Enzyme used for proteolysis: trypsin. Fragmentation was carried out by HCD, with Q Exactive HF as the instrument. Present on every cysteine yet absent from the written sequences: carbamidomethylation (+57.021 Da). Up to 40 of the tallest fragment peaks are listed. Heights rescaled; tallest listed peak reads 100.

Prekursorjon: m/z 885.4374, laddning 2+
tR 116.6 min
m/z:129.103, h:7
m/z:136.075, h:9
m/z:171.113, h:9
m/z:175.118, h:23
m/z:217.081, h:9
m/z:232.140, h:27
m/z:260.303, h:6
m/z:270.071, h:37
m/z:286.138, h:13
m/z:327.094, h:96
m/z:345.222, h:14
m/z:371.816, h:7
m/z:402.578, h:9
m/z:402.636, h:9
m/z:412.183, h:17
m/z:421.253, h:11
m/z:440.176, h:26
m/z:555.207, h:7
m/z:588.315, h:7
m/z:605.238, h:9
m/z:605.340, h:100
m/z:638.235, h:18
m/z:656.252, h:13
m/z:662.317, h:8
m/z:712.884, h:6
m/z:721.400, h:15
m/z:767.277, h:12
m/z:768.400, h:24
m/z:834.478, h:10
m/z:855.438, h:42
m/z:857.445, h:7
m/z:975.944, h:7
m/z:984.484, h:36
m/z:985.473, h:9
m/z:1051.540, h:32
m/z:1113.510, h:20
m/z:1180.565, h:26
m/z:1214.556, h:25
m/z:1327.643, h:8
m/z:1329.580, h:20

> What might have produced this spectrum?
LGGSQFEGCISNVFVR
Certainty: almost certain, 99%

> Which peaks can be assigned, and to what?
{"b2": 171.113, "y1": 175.118, "y3": 421.253, "y6": 721.400, "y7": 834.478, "y9": 1051.540, "y10": 1180.565, "y11": 1327.643}